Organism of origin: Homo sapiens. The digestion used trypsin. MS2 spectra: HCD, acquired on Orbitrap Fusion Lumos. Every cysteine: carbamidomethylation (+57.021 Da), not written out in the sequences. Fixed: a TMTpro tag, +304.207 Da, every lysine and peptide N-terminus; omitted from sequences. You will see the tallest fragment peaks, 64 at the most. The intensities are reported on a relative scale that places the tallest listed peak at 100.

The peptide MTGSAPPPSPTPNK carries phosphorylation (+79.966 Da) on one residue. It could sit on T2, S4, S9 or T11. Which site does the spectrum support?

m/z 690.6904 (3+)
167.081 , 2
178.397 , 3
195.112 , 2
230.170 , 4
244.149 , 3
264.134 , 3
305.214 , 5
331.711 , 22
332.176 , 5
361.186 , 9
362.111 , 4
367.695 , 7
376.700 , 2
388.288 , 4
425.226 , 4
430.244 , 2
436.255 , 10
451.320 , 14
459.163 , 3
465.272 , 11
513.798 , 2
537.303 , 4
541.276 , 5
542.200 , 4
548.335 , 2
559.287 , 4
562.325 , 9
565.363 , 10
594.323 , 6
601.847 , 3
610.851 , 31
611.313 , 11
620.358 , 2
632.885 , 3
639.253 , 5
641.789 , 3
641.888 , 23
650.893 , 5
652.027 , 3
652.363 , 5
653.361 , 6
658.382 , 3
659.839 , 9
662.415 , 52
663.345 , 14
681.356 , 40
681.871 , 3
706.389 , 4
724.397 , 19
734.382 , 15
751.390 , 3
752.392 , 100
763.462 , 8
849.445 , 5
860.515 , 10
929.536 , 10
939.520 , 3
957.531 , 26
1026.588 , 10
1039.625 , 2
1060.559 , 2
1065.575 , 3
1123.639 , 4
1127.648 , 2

S9 is the modified position, so the peptide reads MTGSAPPPS(+79.97)PTPNK. Take y4 at 763.462 and y5 at 860.515: this evidence fits S9 and not T11. Fits S9, not S4: y8^2 at 611.313, b4 at 681.356 and b5 at 752.392. The observation of y8^2 at 611.313, b4 at 681.356 and b5 at 752.392 is consistent with S9 and inconsistent with T2.

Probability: 0.99
Peak assignments:
195.112 → int PP
305.214 → tag ion
331.711 → y3^2
362.111 → int PPS(+79.97)
436.255 → b1
451.320 → y1
459.163 → int PPPS(+79.97)
465.272 → y6-H3PO4^2
513.798 → y7-H3PO4^2
537.303 → b2
548.335 → y2-NH3
562.325 → y8-H3PO4^2
565.363 → y2
594.323 → b3
610.851 → y9-H3PO4^2
611.313 → y8^2
653.361 → a4
659.839 → y9^2
662.415 → y3
663.345 → b4-H2O
681.356 → b4
724.397 → a5
734.382 → b5-H2O
752.392 → b5
763.462 → y4
849.445 → b6
860.515 → y5
929.536 → y6-H3PO4
1026.588 → y7-H3PO4
1123.639 → y8-H3PO4